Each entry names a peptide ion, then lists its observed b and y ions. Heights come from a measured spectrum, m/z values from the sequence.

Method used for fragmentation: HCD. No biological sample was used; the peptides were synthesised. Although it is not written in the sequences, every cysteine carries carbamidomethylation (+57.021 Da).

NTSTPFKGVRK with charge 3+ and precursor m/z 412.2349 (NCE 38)
147.113 | 92 <y1>
367.737 | 27 <y6^2+>
416.264 | 43 <y7^2+>
459.304 | 100 <y4>
587.399 | 56 <y5>
734.467 | 62 <y6>
831.520 | 38 <y7>

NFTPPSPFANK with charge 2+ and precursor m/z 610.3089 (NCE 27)
147.113 | 1 <y1>
261.156 | 2 <y2>
262.119 | 45 <b2>
332.193 | 1 <y3>
363.166 | 23 <b3>
380.703 | 2 <y7^2+>
429.229 | 37 <y8^2+>
460.219 | 1 <b4>
479.261 | 1 <y4>
479.753 | 7 <y9^2+>
576.314 | 6 <y5>
663.346 | 3 <y6>
760.399 | 16 <y7>
857.452 | 100 <y8>
958.499 | 22 <y9>
1105.568 | 1 <y10>

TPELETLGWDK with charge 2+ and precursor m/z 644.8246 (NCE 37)
147.113 | 29 <y1>
199.108 | 100 <b2>
262.140 | 59 <y2>
328.150 | 48 <b3>
360.190 | 1 <y6^2+>
441.234 | 13 <b4>
448.219 | 33 <y3>
505.241 | 87 <y4>
570.277 | 11 <b5>
594.301 | 21 <y10^2+>
618.325 | 34 <y5>
671.325 | 3 <b6>
719.372 | 51 <y6>
841.430 | 1 <b8>
848.415 | 43 <y7>
961.499 | 56 <y8>
1090.542 | 37 <y9>
1187.594 | 4 <y10>

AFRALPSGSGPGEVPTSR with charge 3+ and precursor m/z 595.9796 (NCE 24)
175.119 | 1 <y1>
230.629 | 11 <y4^2+>
262.151 | 1 <y2>
280.164 | 3 <y5^2+>
328.698 | 3 <b6^2+>
363.199 | 2 <y3>
372.214 | 1 <b7^2+>
375.214 | 2 <b3>
400.724 | 3 <b8^2+>
421.722 | 100 <y8^2+>
444.240 | 7 <b9^2+>
446.251 | 1 <b4>
450.233 | 27 <y9^2+>
460.251 | 84 <y4>
472.751 | 11 <b10^2+>
493.749 | 5 <y10^2+>
521.277 | 5 <b11^2+>
522.259 | 3 <y11^2+>
549.788 | 7 <b12^2+>
559.320 | 62 <y5>
559.335 | 62 <b5>
614.302 | 37 <y13^2+>
614.309 | 37 <b13^2+>
656.388 | 1 <b6>
663.844 | 13 <b14^2+>
670.844 | 1 <y14^2+>
688.362 | 13 <y6>
743.420 | 8 <b7>
745.384 | 18 <y7>
784.413 | 1 <y16^2+>
800.441 | 10 <b8>
842.437 | 36 <y8>
887.473 | 24 <b9>
899.458 | 8 <y9>
944.495 | 51 <b10>
986.490 | 2 <y10>
1043.512 | 1 <y11>
1098.569 | 2 <b12>
1130.544 | 2 <y12>
1227.596 | 6 <y13>
1227.612 | 6 <b13>
1326.680 | 4 <b14>

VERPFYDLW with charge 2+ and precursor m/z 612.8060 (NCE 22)
205.097 | 61 <y1>
229.118 | 3 <b2>
318.181 | 16 <y2>
385.219 | 8 <b3>
433.208 | 2 <y3>
454.219 | 11 <b7^2+>
510.761 | 16 <b8^2+>
596.271 | 1 <y4>
629.341 | 5 <b5>
792.404 | 10 <b6>
840.393 | 6 <y6>
907.431 | 46 <b7>
996.494 | 3 <y7>
1020.515 | 100 <b8>

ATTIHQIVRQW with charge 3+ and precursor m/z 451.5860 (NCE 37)
173.092 | 16 <b2>
205.097 | 6 <y1>
333.156 | 3 <y2>
351.208 | 1 <y5^2+>
483.767 | 57 <y7^2+>
489.257 | 24 <y3>
540.309 | 3 <y8^2+>
588.325 | 42 <y4>
590.833 | 3 <y9^2+>
641.357 | 4 <y10^2+>
701.409 | 64 <y5>
829.468 | 100 <y6>
966.527 | 42 <y7>
1079.611 | 3 <y8>

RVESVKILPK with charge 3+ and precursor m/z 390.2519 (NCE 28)
147.113 | 28 <y1>
193.113 | 1 <b3^2+>
235.670 | 3 <y4^2+>
244.166 | 100 <y2>
256.177 | 7 <b2>
299.718 | 14 <y5^2+>
349.252 | 2 <y6^2+>
350.211 | 5 <b6^2+>
357.250 | 26 <y3>
385.219 | 26 <b3>
406.753 | 80 <b7^2+>
463.295 | 71 <b8^2+>
470.334 | 36 <y4>
472.251 | 70 <b4>
511.821 | 14 <b9^2+>
571.320 | 96 <b5>
598.429 | 33 <y5>
697.497 | 2 <y6>
699.415 | 55 <b6>
784.529 | 4 <y7>
812.499 | 21 <b7>
913.572 | 1 <y8>
925.583 | 8 <b8>

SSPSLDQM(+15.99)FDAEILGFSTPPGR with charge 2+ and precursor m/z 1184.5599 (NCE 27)
175.119 | 3 <y1>
329.193 | 9 <y3>
359.156 | 3 <b4>
426.246 | 100 <y4>
472.240 | 2 <b5>
527.294 | 16 <y5>
587.267 | 3 <b6>
614.326 | 29 <y6>
715.326 | 4 <b7>
761.394 | 11 <y7>
818.416 | 46 <y8>
862.361 | 3 <b8>
891.430 | 2 <y16^2+>
931.500 | 37 <y9>
1009.430 | 2 <b9>
1044.584 | 18 <y10>
1097.528 | 67 <y20^2+>
1124.456 | 4 <b10>
1173.626 | 13 <y11>
1195.494 | 2 <b11>
1244.663 | 12 <y12>
1324.536 | 4 <b12>
1359.690 | 16 <y13>
1437.620 | 8 <b13>
1506.759 | 16 <y14>
1550.704 | 7 <b14>
1653.794 | 7 <y15>
1754.794 | 3 <b16>
1781.853 | 6 <y16>
1896.880 | 10 <y17>
1942.874 | 2 <b18>

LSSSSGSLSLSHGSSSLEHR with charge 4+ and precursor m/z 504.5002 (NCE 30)
175.119 | 22 <y1>
201.123 | 64 <b2>
288.155 | 8 <b3>
312.178 | 16 <y2>
441.220 | 21 <y3>
470.576 | 9 <y13^3+>
518.594 | 9 <y15^3+>
547.604 | 10 <y16^3+>
548.760 | 26 <y10^2+>
554.305 | 11 <y4>
605.302 | 30 <y11^2+>
648.818 | 100 <y12^2+>
705.360 | 47 <y13^2+>
748.876 | 27 <y14^2+>
777.387 | 95 <y15^2+>
820.903 | 91 <y16^2+>
864.419 | 42 <y17^2+>
872.422 | 21 <y8>
1096.513 | 10 <y10>